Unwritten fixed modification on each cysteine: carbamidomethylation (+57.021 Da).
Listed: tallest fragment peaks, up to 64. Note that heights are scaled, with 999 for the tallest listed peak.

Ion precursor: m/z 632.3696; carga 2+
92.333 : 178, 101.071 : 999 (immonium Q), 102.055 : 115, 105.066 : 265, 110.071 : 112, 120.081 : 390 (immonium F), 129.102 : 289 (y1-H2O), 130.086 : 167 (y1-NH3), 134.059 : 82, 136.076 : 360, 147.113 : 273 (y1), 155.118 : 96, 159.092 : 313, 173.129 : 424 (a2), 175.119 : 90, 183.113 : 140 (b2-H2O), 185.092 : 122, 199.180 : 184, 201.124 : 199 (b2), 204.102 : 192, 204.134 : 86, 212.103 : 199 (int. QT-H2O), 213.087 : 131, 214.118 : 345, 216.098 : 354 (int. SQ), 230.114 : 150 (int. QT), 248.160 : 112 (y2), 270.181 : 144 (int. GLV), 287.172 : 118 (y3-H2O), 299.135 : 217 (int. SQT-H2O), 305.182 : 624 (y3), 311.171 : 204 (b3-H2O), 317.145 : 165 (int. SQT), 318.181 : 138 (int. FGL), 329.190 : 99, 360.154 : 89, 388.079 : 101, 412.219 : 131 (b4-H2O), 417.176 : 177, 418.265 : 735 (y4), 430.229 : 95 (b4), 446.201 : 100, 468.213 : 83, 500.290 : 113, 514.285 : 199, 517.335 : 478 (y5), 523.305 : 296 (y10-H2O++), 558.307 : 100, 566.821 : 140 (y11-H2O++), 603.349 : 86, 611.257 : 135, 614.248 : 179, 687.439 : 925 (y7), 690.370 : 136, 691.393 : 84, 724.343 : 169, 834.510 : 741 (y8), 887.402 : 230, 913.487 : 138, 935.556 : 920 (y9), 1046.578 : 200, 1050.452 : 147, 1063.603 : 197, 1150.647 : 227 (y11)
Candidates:
#1 ISQTFGLVIGTK [99%]
Formula: C58H98N14O17 | Calculated monoisotopic mass: 1262.7234 Da | Mass error: +1.0 ppm | Cleavages seen: 10 of 11 | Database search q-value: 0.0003 | Order taken from the database: G6-L7

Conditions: The sample: organism: Arabidopsis thaliana; strain: Columbia; material: native 2D gel piece of submerged culture medium; genotype: wild type; medium: B5 liquid medium with 1% sucrose; extract: in-gel Lys-C/trypsin digest. The protein sample was treated with trypsin for digestion. The measurements used Q Exactive as the mass spectrometer and HCD for fragmentation.